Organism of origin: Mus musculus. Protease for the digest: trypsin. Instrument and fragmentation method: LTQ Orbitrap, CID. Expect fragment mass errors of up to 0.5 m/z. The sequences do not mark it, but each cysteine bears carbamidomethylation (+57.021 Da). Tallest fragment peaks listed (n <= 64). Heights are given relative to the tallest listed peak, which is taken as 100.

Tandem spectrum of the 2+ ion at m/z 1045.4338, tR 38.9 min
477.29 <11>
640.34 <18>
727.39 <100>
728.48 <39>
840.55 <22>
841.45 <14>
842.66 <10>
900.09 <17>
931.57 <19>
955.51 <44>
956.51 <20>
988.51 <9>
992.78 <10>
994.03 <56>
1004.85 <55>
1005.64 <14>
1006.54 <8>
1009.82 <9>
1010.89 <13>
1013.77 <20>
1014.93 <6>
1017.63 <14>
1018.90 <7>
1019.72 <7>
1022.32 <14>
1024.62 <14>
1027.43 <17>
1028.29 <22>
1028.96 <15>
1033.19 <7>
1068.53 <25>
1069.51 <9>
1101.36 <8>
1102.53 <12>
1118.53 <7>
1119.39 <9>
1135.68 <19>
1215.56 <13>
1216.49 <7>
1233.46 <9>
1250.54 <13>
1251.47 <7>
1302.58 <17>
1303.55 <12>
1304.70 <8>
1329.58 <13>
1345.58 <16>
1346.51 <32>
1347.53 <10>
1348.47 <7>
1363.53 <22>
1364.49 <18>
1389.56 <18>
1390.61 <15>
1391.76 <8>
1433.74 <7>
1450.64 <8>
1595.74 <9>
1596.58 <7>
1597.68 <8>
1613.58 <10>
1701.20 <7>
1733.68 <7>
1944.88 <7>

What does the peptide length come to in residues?
A total of 18 residues.

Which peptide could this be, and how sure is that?
NDQDNNSSM[Oxidation]IDISYSQDK
Assignment confidence: high

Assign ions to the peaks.
477.29 y4; 640.34 y5; 727.39 y6; 728.48 y6 isotope; 840.55 y7; 841.45 y7 isotope; 955.51 y8; 956.51 y8 isotope; 988.51 y17++; 1022.32 b9; 1068.53 y9; 1069.51 y9 isotope; 1118.53 b10-NH3; 1215.56 y10; 1216.49 y10 isotope; 1233.46 b11-NH3; 1250.54 b11; 1251.47 b11 isotope; 1302.58 y11; 1303.55 y11 isotope; 1345.58 b12-H2O; 1346.51 b12-NH3; 1347.53 b12-NH3 isotope; 1363.53 b12; 1364.49 b12 isotope; 1389.56 y12; 1390.61 y12 isotope; 1433.74 b13-NH3; 1450.64 b13; 1595.74 b14-H2O; 1613.58 b14

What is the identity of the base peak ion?
m/z 727.39, ion y6, the last 6 residues (SYSQDK), charge 1+.

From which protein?
Intermembrane lipid transfer protein VPS13C (Vps13c, Q8BX70), residues 2014 to 2031.